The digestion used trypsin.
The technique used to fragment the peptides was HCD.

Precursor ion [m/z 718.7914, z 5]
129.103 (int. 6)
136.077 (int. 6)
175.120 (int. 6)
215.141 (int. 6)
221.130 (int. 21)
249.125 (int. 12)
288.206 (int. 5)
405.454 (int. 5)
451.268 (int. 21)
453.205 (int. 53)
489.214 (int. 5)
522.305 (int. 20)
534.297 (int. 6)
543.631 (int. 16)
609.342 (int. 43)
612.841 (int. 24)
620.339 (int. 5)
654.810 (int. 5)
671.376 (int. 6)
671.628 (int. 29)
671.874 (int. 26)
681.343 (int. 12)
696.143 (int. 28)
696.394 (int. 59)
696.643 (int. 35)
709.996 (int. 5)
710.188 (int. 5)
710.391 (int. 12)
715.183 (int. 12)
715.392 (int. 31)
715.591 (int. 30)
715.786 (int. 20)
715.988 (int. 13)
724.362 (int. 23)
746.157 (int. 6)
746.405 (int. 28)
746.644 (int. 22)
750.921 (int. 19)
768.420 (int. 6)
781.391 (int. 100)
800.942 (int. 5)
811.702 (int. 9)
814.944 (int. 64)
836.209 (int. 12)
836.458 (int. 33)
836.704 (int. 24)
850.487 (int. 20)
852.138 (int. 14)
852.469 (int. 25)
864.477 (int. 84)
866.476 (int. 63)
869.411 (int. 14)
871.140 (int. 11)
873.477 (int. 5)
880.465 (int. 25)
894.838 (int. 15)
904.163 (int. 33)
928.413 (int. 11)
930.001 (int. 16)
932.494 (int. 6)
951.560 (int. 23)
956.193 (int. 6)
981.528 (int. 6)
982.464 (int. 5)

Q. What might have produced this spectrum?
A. TFVGVHVRRGDYLQVMPQRWKGVVGDSAYLR
Confidence in the match: very high

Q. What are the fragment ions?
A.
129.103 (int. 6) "?"
136.077 (int. 6) "immonium Y"
175.120 (int. 6) "y1"
215.141 (int. 6) "?"
221.130 (int. 21) "a2"
249.125 (int. 12) "b2"
288.206 (int. 5) "y2"
405.454 (int. 5) "?"
451.268 (int. 21) "y3"
453.205 (int. 53) "?"
489.214 (int. 5) "?"
522.305 (int. 20) "y4"
534.297 (int. 6) "?"
543.631 (int. 16) "b14+++"
609.342 (int. 43) "y5"
612.841 (int. 24) "b11++"
620.339 (int. 5) "b16+++"
654.810 (int. 5) "?"
671.376 (int. 6) "?"
671.628 (int. 29) "?"
671.874 (int. 26) "?"
681.343 (int. 12) "?"
696.143 (int. 28) "?"
696.394 (int. 59) "?"
696.643 (int. 35) "?"
709.996 (int. 5) "?"
710.188 (int. 5) "?"
710.391 (int. 12) "?"
715.183 (int. 12) "precursor-H2O^5"
715.392 (int. 31) "precursor-NH3^5"
715.591 (int. 30) "precursor-NH3^5 M+1"
715.786 (int. 20) "precursor-NH3^5 M+2"
715.988 (int. 13) "precursor-NH3^5 M+3"
724.362 (int. 23) "y6"
746.157 (int. 6) "?"
746.405 (int. 28) "?"
746.644 (int. 22) "?"
750.921 (int. 19) "b13++"
768.420 (int. 6) "?"
781.391 (int. 100) "y7"
800.942 (int. 5) "?"
811.702 (int. 9) "?"
814.944 (int. 64) "b14++"
836.209 (int. 12) "?"
836.458 (int. 33) "?"
836.704 (int. 24) "?"
850.487 (int. 20) "?"
852.138 (int. 14) "b21+++"
852.469 (int. 25) "b21+++ M+1"
864.477 (int. 84) "b15++"
866.476 (int. 63) "y15++"
869.411 (int. 14) "?"
871.140 (int. 11) "b22+++"
873.477 (int. 5) "?"
880.465 (int. 25) "y8"
894.838 (int. 15) "?"
904.163 (int. 33) "b23+++"
928.413 (int. 11) "?"
930.001 (int. 16) "b16++"
932.494 (int. 6) "?"
951.560 (int. 23) "?"
956.193 (int. 6) "b25+++"
981.528 (int. 6) "y17++"
982.464 (int. 5) "?"